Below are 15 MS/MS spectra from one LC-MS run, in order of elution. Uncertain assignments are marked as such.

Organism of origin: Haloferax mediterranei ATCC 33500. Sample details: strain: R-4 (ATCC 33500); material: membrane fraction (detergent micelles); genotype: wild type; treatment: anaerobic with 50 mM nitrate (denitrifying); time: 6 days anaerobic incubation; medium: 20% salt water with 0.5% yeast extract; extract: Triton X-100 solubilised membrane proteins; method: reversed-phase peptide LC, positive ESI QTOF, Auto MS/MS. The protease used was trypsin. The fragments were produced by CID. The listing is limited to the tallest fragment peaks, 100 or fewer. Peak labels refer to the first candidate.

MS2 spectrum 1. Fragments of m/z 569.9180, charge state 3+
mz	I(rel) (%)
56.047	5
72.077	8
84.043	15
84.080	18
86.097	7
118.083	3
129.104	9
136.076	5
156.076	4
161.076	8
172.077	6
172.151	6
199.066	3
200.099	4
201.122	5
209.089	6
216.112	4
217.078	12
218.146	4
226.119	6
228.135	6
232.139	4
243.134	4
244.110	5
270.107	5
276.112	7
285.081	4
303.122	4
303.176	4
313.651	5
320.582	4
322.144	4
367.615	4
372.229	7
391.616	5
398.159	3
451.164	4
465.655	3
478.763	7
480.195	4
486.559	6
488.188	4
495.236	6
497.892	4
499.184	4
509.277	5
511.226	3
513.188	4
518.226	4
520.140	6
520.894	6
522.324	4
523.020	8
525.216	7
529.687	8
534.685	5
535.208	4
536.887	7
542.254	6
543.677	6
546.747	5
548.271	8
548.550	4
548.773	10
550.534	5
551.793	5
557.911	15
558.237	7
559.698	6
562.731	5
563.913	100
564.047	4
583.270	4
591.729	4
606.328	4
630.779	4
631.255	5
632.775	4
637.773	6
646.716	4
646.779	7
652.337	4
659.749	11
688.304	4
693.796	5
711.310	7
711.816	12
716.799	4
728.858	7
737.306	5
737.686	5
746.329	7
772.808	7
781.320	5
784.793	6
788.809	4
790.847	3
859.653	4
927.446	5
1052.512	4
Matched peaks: imm E-H2O 84.04 | imm K-NH3 84.08 | imm L/I 86.10 | b2-H2O 199.07 | y2-NH3 201.12 | b2 217.08 | y2 218.15 | int PGA 226.12 | b3-H2O 270.11 | y6-NH3 2+ 303.18 | y4 372.23 | b4-H2O 398.16 | y9 2+ 495.24 | y5 509.28 | b5-H2O 513.19 | precursor-H2O 3+ 563.91 | y12-H2O 2+ 637.77 | y12 2+ 646.78 | b12-H2O 2+ 659.75 | y14 2+ 746.33 | b15-NH3 2+ 772.81 | b15 2+ 781.32
ID: ESAQDGMSIELHPGAK + a calcium ion in place of two protons (+37.947 Da) (site open)
Assignment confidence: low
Close rivals: n/a

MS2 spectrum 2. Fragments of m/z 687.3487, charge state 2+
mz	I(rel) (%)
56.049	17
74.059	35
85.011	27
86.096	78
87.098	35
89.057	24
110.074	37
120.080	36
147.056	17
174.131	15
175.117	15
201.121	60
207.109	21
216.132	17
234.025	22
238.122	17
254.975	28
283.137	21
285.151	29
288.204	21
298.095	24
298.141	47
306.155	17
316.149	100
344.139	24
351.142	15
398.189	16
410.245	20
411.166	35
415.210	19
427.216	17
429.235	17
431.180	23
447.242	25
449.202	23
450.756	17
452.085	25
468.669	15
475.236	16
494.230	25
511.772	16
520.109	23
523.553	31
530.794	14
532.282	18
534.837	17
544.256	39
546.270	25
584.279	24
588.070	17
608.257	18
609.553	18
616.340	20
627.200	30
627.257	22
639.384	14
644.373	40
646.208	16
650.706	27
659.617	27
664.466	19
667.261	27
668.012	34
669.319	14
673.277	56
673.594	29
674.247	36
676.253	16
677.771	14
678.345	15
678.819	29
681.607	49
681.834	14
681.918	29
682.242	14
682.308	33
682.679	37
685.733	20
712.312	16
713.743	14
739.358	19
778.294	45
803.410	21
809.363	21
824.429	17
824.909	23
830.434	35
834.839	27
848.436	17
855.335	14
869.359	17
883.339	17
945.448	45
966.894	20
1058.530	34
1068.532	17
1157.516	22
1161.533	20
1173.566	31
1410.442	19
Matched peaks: imm L/I 86.10 | y1 175.12 | b2 201.12 | y2 288.20 | b3-H2O 298.14 | b3 316.15 | b4 429.24 | b5 544.26 | y5 644.37 | precursor-H2O 2+ 678.35 | precursor-NH3 2+ 678.82 | b7-H2O 712.31 | y7 830.43 | y8 945.45 | y9 1058.53 | y10 1173.57
ID: LSN(+0.98)LDDANEIIR
Assignment confidence: very high
Close rivals: n/a
Modifications: deamidation on N3 | Formula: C57H96N16O23 | Mass error: -0.4 ppm | Cleavages seen: 7 of 11 | Source protein: ABC transporter substrate-binding protein (oppA, I3R270) | Location: 233-244 | Residues whose order the peaks leave open: L1-S2, D6-A7, N8-I10

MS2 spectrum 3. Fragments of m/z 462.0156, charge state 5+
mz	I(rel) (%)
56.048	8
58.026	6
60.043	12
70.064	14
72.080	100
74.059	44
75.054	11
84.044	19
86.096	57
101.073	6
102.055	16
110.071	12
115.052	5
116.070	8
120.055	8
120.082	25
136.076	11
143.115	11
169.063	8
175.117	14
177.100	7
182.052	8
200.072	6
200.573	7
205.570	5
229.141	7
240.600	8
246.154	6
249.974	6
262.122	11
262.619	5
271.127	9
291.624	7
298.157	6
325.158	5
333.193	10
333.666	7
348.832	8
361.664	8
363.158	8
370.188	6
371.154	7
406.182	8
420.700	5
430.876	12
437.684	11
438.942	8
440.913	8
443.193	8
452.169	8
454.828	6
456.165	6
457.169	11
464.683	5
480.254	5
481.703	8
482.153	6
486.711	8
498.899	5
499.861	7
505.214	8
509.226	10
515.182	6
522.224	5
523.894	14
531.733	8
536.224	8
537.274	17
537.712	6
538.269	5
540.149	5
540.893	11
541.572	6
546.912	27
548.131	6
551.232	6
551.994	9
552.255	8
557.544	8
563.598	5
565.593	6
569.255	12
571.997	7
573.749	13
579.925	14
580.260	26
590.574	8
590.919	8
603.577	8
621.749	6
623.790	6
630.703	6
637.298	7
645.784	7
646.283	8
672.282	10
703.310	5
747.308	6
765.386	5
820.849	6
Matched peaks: none made
ID: none found

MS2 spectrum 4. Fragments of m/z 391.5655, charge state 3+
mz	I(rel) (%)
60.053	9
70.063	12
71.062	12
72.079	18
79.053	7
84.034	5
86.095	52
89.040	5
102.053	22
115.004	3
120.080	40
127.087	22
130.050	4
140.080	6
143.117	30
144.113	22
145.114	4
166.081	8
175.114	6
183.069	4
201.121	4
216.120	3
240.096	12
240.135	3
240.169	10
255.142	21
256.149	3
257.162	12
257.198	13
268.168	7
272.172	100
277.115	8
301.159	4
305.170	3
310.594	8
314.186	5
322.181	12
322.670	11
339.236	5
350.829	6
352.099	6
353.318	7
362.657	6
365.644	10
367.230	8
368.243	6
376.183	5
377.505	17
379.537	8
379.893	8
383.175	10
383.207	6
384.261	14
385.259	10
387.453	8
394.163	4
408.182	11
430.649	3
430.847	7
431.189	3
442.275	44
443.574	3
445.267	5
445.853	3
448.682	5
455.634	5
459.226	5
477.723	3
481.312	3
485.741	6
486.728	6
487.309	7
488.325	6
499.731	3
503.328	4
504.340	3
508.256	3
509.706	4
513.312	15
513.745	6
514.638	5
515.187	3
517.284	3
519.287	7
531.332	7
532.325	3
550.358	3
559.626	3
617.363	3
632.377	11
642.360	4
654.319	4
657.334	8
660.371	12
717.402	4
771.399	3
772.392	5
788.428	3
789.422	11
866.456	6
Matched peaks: imm P 70.06 | imm V 72.08 | imm L/I 86.10 | imm F 120.08 | a1 144.11 | a1 isotope 145.11 | y2-NH3 255.14 | y5 2+ 257.16 | a2 257.20 | b2-NH3 268.17 | y2 272.17 | b5-NH3 2+ 322.18 | b3-NH3 367.23 | b3 384.26 | y3 385.26 | y4 442.28 | y5 513.31 | b4 531.33 | a5 632.38 | y6 642.36 | b5 660.37 | b7-NH3 771.40 | y7-NH3 772.39 | b7 788.43 | y7 789.42
ID: K(+43.01)IVFEAGIPR
Assignment confidence: moderate
Close rivals: (+43.01)-KIVFEAGIPR (very low)
The peaks do not settle the modification site.
Source protein: Succinate--CoA ligase [ADP-forming] subunit beta (sucC, I3R7E5) | Location: 154-163

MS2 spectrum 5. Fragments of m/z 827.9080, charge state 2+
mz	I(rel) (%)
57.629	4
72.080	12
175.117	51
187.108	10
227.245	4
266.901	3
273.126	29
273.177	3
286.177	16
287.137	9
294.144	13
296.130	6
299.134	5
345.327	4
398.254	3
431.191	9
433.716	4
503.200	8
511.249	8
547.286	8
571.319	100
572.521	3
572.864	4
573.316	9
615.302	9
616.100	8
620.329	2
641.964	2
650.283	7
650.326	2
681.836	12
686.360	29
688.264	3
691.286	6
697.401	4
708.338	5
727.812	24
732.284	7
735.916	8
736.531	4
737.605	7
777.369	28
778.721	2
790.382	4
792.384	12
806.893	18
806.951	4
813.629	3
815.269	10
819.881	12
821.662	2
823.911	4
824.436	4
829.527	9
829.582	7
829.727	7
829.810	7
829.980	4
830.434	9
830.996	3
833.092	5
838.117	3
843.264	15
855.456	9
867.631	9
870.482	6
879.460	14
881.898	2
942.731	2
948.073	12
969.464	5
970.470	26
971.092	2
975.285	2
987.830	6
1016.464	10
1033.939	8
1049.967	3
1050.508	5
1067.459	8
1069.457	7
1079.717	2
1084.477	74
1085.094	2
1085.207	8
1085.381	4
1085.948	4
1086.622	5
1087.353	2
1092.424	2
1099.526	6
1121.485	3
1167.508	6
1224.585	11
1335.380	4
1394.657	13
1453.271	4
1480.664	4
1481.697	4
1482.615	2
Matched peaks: none made
ID: none found

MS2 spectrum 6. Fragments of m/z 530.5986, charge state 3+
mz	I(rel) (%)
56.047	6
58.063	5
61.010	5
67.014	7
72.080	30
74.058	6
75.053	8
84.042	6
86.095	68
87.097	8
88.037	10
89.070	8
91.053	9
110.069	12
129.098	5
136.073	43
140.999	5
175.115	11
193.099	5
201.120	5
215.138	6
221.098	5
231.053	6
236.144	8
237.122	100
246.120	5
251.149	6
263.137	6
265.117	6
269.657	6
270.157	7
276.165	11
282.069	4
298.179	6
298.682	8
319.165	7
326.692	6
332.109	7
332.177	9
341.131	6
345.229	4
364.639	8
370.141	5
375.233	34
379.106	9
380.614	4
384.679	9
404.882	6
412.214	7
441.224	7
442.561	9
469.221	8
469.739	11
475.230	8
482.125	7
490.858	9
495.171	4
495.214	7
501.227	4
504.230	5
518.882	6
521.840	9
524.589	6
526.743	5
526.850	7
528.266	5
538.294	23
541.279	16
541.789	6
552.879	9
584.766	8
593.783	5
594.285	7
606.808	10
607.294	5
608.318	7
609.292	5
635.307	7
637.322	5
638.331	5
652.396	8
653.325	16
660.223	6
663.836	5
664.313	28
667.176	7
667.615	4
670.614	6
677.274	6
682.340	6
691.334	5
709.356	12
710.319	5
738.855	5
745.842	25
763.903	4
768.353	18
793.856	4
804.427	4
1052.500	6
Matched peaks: imm V 72.08 | imm L/I 86.10 | imm L/I isotope 87.10 | imm H 110.07 | imm Y 136.07 | a2 201.12 | y4 2+ 269.66 | y2 276.17 | y3 375.23 | y6 2+ 384.68 | y7 2+ 441.22 | b4 495.21 | precursor-H2O 3+ 524.59 | b9 2+ 526.74 | y4 538.29 | y5-H2O 635.31 | y5 653.33 | b6-H2O 691.33 | b6 709.36 | y12 2+ 738.86 | y6 768.35 | b7-H2O 804.43 | b9 1052.50
ID: LDT(+27.99)HLTLDDYVTR
Assignment confidence: very low
Close rivals: (+27.99)-LDTHLTLDDYVTR (very low); LDTHLT(+27.99)LDDYVTR (very low)
The peaks do not settle the modification site.
Source protein: Poly(3-hydroxyalkanoate) polymerase subunit PhaC (phaC, I3R9Z4) | Location: 114-126

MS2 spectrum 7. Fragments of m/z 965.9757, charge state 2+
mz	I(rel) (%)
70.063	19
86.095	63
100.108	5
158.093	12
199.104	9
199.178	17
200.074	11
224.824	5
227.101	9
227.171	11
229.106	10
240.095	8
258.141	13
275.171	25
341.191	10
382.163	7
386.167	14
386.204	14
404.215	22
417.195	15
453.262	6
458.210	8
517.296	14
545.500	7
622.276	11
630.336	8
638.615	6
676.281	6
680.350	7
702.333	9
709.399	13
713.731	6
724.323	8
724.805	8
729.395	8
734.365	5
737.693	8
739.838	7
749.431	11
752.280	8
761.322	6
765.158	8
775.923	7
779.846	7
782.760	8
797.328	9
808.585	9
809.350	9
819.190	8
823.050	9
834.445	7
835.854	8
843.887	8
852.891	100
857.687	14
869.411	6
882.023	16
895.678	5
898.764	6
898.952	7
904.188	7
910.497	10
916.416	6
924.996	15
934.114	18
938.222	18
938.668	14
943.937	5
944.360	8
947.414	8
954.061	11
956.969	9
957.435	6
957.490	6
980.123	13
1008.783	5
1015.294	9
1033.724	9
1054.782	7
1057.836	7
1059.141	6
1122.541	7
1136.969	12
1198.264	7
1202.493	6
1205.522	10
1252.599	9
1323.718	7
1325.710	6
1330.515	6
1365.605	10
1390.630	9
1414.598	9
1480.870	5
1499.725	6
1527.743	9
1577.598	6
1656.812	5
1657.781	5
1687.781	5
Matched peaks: imm P 70.06 | imm L/I 86.10 | a2 199.18 | y2-NH3 258.14 | y2 275.17 | y3-H2O 386.20 | y3 404.22 | b4 453.26 | y4 517.30 | y5 680.35 | y11 2+ 739.84 | y13-H2O 2+ 843.89 | y13 2+ 852.89 | precursor-H2O 2+ 956.97 | b9 1122.54 | y10 1365.61 | b12 1527.74
ID: LLPELYENQEYIEQK plus a sodium ion in place of a proton (+21.982 Da), site not determined
Assignment confidence: high
Close rivals: n/a
Source protein: A-type ATP synthase subunit D (atpD, I3R1D4) | Location: 173-187

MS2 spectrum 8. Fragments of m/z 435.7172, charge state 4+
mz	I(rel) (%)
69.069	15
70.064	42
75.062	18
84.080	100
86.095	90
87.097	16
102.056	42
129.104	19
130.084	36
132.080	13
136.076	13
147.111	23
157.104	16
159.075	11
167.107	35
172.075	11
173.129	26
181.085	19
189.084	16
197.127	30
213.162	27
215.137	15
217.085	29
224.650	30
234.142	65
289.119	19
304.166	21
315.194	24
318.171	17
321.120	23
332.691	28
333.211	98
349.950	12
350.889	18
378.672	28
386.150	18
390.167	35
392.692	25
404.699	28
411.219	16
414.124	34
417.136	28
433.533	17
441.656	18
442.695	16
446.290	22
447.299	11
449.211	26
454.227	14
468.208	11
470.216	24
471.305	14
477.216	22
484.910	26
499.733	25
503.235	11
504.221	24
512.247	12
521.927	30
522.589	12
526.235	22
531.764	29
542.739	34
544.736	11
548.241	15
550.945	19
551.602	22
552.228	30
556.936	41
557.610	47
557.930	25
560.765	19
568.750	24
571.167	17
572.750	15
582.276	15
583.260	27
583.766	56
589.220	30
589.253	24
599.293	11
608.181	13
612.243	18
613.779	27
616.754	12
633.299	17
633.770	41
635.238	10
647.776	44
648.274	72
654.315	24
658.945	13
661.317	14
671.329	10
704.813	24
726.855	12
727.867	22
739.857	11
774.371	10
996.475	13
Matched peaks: imm P 70.06 | imm K-NH3 84.08 | imm L/I 86.10 | imm L/I isotope 87.10 | y1-NH3 130.08 | y1 147.11 | b2 159.08 | y3 2+ 167.11 | y4-NH3 2+ 215.14 | y2 234.14 | y3-H2O 315.19 | y3 333.21 | y4 446.29 | b5-H2O 454.23 | y10 2+ 542.74 | y11 2+ 599.29 | y13-H2O 2+ 661.32 | y14 2+ 726.86
ID: ASEIAALATSPDELVSK, carrying a calcium ion in place of two protons (+37.947 Da) at an undetermined site
Assignment confidence: high
Close rivals: n/a
Source protein: A-type ATP synthase subunit C (atpC, I3R1C9) | Location: 243-259

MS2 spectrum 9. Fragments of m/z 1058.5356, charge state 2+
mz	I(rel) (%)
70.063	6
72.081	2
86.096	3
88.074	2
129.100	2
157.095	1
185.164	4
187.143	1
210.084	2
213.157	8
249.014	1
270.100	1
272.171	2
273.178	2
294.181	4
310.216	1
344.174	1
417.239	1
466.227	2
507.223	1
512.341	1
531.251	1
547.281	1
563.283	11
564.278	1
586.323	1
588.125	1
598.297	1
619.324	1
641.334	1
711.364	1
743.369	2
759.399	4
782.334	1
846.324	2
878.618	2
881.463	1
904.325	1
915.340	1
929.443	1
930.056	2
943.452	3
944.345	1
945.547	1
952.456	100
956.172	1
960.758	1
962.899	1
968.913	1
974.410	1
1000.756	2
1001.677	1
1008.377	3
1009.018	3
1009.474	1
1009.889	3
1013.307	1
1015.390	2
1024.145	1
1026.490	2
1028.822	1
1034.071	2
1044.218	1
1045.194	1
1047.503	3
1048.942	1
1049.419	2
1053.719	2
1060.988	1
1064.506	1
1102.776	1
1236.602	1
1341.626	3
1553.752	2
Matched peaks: imm P 70.06 | imm V 72.08 | imm L/I 86.10 | y1-H2O 129.10 | a2 185.16 | b2 213.16 | y2 294.18 | b3 310.22 | y4 466.23 | y5 563.28 | y7 759.40 | y19-H2O 2+ 943.45 | y19 2+ 952.46 | y10 1064.51 | y12 1236.60
ID: LVPPGS(+27.99)TTVATMSSPVPGDFK
Assignment confidence: very low
Close rivals: LVPPGSTT(+27.99)VATMSSPVPGDFK (very low); LVPPGST(+27.99)TVATMSSPVPGDFK (very low)
The peaks do not settle the modification site.

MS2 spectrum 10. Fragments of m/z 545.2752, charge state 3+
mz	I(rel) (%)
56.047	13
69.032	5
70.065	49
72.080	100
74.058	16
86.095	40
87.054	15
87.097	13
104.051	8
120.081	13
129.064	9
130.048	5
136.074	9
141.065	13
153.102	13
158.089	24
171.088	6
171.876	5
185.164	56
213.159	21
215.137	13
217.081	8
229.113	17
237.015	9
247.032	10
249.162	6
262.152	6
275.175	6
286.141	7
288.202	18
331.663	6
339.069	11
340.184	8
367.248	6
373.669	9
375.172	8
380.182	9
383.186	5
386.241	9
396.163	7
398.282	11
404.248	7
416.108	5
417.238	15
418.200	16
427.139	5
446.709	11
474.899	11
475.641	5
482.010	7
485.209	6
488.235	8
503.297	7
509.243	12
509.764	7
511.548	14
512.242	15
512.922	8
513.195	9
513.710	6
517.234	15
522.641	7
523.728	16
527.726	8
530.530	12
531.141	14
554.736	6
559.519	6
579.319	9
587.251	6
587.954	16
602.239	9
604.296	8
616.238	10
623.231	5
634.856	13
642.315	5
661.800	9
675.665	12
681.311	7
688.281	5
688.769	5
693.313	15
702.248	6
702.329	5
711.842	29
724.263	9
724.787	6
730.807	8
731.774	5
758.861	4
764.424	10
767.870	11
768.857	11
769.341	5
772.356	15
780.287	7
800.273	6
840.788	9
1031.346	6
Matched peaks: none made
ID: no confident match

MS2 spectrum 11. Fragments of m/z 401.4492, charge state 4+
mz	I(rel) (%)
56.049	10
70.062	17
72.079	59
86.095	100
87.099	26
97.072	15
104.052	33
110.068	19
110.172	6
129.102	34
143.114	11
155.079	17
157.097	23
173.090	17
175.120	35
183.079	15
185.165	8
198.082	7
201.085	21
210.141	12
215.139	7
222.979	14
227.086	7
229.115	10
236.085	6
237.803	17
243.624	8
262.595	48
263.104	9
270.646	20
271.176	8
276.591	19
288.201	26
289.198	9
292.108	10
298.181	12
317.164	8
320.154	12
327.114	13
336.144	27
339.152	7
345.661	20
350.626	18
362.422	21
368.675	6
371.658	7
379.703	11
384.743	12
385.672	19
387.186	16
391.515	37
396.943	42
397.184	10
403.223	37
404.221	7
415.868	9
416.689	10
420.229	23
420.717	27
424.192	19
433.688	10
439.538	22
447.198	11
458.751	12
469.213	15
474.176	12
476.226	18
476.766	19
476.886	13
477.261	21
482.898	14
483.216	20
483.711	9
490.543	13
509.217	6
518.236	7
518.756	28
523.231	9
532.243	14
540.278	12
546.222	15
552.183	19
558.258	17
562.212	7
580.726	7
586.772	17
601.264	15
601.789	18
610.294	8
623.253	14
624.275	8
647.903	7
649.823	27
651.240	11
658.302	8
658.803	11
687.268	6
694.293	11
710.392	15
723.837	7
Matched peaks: imm P 70.06 | imm V 72.08 | imm L/I 86.10 | imm M 104.05 | a2 129.10 | b2 157.10 | y1 175.12 | y4 2+ 270.65 | y2-NH3 271.18 | y2 288.20 | y12 4+ 362.42 | precursor-H2O 4+ 396.94 | precursor-NH3 4+ 397.18 | y3 403.22 | y7 2+ 420.23 | y8 2+ 476.77 | y12 3+ 482.90 | y4 540.28 | b5 552.18 | y11-NH3 2+ 649.82 | b12 2+ 658.30 | b12 2+ isotope 658.80 | y6 710.39 | y12 2+ 723.84
ID: GVMPEVIEAVHDLR + a potassium ion in place of a proton (+37.956 Da) (site open)
Assignment confidence: high
Close rivals: n/a
Source protein: A-type ATP synthase subunit I (atpI, I3R1C6) | Location: 17-30

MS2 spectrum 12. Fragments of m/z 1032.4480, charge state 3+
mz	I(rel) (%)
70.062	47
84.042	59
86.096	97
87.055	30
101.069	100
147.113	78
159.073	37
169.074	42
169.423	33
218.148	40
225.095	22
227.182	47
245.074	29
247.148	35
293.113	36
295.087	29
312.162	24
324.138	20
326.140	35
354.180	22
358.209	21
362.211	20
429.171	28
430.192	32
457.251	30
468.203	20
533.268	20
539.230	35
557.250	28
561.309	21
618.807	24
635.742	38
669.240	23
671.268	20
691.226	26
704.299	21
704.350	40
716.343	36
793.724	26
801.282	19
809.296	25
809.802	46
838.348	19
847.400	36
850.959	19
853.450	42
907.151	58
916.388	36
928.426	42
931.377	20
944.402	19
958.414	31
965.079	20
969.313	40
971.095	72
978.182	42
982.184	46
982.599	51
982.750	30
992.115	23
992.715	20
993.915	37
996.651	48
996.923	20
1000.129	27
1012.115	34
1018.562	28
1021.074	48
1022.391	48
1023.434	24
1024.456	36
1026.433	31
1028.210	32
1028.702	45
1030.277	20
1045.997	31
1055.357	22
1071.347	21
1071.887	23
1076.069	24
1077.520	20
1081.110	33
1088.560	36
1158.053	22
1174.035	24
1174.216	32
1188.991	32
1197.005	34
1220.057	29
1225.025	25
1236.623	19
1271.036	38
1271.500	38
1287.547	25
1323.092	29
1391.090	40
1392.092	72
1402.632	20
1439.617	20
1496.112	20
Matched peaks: imm L/I 86.10 | imm N 87.06 | y1 147.11 | a2 159.07 | y2 218.15 | b4 429.17 | b5-H2O 539.23 | b6 704.30 | y8 847.40 | y19 2+ 996.92 | precursor-H2O 3+ 1026.43 | y11 1088.56 | y26 2+ 1391.09
ID: DAQNQFDNAVEAFEGGEFGLASNLAEDAK with a calcium ion in place of two protons (+37.947 Da); the site is not settled
Assignment confidence: low
Close rivals: n/a

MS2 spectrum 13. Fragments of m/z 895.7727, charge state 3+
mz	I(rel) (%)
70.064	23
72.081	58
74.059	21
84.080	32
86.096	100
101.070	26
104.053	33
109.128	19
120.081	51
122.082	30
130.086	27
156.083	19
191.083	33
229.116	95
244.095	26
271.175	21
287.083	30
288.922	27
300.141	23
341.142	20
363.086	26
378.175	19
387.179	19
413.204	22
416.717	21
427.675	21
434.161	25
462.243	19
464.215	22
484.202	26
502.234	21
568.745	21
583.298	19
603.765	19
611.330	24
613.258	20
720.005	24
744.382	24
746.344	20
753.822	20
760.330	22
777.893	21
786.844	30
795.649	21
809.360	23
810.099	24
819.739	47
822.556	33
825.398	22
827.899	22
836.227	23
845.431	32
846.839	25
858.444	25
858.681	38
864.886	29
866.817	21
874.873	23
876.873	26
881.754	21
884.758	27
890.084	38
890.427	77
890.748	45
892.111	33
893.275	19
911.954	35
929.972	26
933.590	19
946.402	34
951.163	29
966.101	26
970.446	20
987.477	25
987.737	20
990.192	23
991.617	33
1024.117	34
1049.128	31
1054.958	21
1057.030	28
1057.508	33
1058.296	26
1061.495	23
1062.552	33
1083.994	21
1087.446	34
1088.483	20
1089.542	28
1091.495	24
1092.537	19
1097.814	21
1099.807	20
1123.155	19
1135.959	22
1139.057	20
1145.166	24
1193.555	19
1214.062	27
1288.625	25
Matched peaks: y1 2+ 74.06 | imm K-NH3 84.08 | imm L/I 86.10 | imm Q 101.07 | imm F 120.08 | y1-NH3 130.09 | b2 229.12 | b4 387.18 | b5-H2O 484.20 | precursor-NH3 3+ 890.08 | y7 890.43 | y18 2+ 1057.03 | b20 2+ 1091.50 | y19 2+ 1092.54 | y21 2+ 1193.56
ID: LDASDAGEFLITLGEQLRDDDELK, carrying a sodium ion in place of a proton (+21.982 Da) at an undetermined site
Assignment confidence: low
Close rivals: n/a

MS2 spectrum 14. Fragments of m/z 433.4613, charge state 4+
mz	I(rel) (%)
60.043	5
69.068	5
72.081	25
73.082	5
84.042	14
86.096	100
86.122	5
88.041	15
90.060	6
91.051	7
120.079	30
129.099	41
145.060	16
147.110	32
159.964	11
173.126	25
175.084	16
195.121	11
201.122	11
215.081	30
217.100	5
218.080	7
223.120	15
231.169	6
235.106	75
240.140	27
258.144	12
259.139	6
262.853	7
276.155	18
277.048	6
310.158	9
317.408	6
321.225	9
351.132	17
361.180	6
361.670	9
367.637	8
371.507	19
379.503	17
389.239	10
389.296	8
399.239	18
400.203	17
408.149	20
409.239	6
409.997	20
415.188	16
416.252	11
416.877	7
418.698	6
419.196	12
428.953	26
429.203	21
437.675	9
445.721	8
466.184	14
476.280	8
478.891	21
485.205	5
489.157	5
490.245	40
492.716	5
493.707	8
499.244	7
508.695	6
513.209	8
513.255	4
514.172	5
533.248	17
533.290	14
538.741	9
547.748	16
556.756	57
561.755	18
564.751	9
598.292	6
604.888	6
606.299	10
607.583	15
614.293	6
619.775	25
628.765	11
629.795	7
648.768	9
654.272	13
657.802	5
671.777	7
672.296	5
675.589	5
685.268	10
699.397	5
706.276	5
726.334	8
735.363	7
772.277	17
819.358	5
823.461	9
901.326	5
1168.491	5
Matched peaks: imm V 72.08 | imm L/I 86.10 | a1 88.04 | imm F 120.08 | y1 147.11 | y3 2+ 195.12 | a2 235.11 | y2-H2O 258.14 | y2 276.16 | y3 389.24 | precursor-H2O 4+ 428.95 | precursor-NH3 4+ 429.20 | y4 476.28 | y9-H2O 2+ 490.25 | y9 2+ 499.24 | y5 533.29 | y10-H2O 2+ 547.75 | y10 2+ 556.76 | y11 2+ 606.30 | y7-H2O 699.40 | b8 901.33
ID: DFGSLVDELLAGSIEK, carrying a calcium ion in place of two protons (+37.947 Da) at an undetermined site
Assignment confidence: high
Close rivals: n/a
Source protein: ABC-type dipeptide/oligopeptide/nickel transport system, substrate binding protein (dppA, I3R7C1) | Location: 422-437

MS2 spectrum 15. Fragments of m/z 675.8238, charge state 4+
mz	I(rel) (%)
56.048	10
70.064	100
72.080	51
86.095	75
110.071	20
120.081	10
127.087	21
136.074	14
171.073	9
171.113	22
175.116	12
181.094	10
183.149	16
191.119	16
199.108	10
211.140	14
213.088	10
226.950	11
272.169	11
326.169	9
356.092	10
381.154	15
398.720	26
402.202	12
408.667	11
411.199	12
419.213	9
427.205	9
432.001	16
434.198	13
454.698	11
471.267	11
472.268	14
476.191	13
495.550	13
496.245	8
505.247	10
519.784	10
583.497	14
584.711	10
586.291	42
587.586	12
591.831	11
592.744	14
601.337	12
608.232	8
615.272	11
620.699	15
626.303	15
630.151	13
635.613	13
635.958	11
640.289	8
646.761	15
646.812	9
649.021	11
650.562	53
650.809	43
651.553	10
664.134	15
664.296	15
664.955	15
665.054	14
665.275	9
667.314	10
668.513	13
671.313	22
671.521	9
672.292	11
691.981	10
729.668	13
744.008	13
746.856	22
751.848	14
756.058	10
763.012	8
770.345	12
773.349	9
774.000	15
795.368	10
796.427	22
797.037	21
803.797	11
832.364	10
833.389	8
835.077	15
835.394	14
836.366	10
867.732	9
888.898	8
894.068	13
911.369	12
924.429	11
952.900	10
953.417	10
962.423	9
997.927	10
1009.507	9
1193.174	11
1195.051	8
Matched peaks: imm P 70.06 | imm V 72.08 | imm L/I 86.10 | imm H 110.07 | imm F 120.08 | a2 171.11 | y1 175.12 | b2-H2O 181.09 | b2 199.11 | y2 272.17 | int DPL 326.17 | y7 2+ 398.72 | y4 471.27 | b5-H2O 496.25 | y5 586.29 | y11 2+ 646.81 | precursor-H2O 4+ 671.31 | y19 3+ 729.67 | y13 2+ 746.86 | b14 2+ 773.35 | y7 796.43 | y21 3+ 797.04 | y21 2+ 1195.05
ID: TPLSDVVLDMVAEHFPDPLDAQPR with a calcium ion in place of two protons (+37.947 Da); the site is not settled
Assignment confidence: low
Close rivals: n/a